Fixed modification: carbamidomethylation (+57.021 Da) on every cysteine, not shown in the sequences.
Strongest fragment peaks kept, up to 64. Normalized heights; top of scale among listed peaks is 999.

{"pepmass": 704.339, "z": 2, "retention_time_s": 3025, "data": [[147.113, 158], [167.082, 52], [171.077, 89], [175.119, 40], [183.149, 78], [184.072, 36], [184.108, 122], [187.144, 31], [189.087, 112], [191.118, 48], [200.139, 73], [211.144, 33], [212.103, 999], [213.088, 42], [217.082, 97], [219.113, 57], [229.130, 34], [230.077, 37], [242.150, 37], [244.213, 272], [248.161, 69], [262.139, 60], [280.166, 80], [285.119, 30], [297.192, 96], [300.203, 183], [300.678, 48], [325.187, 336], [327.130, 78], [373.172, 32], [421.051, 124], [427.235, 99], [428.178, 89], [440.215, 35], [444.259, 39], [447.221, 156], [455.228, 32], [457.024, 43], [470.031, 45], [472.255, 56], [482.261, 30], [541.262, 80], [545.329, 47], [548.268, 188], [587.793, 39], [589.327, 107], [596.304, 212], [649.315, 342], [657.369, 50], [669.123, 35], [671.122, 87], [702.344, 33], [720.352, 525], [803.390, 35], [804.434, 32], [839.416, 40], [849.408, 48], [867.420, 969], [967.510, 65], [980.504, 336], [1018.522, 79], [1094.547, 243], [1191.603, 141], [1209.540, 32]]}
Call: TDPNIFATTGQDK
Confidence: 99%
Theoretical neutral mass: 1406.6678 Da | Share of listed intensity explained: 71% | Backbone bonds with an ion: 10 of 12 | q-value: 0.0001 | Taxon: Entamoeba histolytica | Neutral mass: 1406.663 Da
Matched peaks:
- y_1, 147.113
- y_2, 262.139
- y_4, 447.221
- y_5, 548.268
- y_6, 649.315
- y_7, 720.352
- y_8, 867.420
- y_9, 980.504
- y_10, 1094.547
- y_11, 1191.603
- y_11++, 596.304
- b_2, 217.082
- b_4, 428.178
- b_5, 541.262
- y_3-NH3, 373.172
- y_7-H2O, 702.344
- y_8-H2O, 849.408
- y_11-NH3++, 587.793
- a_2, 189.087
- internal PN-CO, 184.108
- internal FA-CO, 191.118
- internal PN, 212.103
- internal DP, 213.088
- internal FA, 219.113
- internal PNI, 325.187
- internal DPN, 327.130
- internal DPNI, 440.215
- internal PNIF, 472.255

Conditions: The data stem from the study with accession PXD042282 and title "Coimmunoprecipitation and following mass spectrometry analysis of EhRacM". The sample was taken from Entamoeba histolytica HM-1:IMSS. The sample: strain: HM-1:IMSS; material: trophozoites; genotype: empty vector (pEhEx-HA mock); treatment: DSP crosslinking; medium: BIS medium; extract: anti-HA co-immunoprecipitation eluate. Proteins were proteolysed with trypsin. Spectra were acquired on Orbitrap Fusion Lumos.